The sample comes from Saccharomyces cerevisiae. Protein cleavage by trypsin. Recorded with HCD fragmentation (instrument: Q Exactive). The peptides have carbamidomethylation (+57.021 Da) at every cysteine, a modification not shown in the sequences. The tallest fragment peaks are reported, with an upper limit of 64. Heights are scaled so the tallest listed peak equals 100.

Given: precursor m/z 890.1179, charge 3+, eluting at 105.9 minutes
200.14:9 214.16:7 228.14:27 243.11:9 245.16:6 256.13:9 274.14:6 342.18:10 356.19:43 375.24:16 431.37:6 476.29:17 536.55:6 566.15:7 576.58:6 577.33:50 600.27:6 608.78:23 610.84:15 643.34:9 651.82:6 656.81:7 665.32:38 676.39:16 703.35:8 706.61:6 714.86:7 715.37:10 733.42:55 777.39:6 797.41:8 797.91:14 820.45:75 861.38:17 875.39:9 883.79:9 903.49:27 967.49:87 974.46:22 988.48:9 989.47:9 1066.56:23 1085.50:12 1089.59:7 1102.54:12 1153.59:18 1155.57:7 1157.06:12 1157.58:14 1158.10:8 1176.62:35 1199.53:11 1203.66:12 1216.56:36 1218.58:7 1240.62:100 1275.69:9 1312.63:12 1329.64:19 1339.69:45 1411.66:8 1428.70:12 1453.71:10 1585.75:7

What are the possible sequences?
LNQPSYGDLNNLVSSVM(ox)SGVTTSLR
How sure: secure, 99%

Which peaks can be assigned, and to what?
375.24 = y_3; 476.29 = y_4; 577.33 = y_5; 676.39 = y_6; 733.42 = y_7; 820.45 = y_8; 967.49 = y_9; 1066.56 = y_10; 1153.59 = y_11; 1240.62 = y_12; 1339.69 = y_13; 1157.06 = y_22 2+; 228.14 = b_2; 356.19 = b_3; 703.35 = b_6; 875.39 = b_8; 988.48 = b_9; 1216.56 = b_11; 1329.64 = b_12; 1428.70 = b_13; 903.49 = y_9-CH4SO; 1089.59 = y_11-CH4SO; 1176.62 = y_12-CH4SO; 1275.69 = y_13-CH4SO; 1085.50 = b_10-NH3; 1199.53 = b_11-NH3; 1312.63 = b_12-NH3; 1411.66 = b_13-NH3; 1585.75 = b_15-NH3; 200.14 = a_2; 243.11 = int. NQ; 256.13 = int. VSS-H2O; 274.14 = int. VSS; 342.18 = int. LNN

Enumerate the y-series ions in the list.
y3, y4, y5, y6, y7, y8, y9, y10, y11, y12, y13 and y22.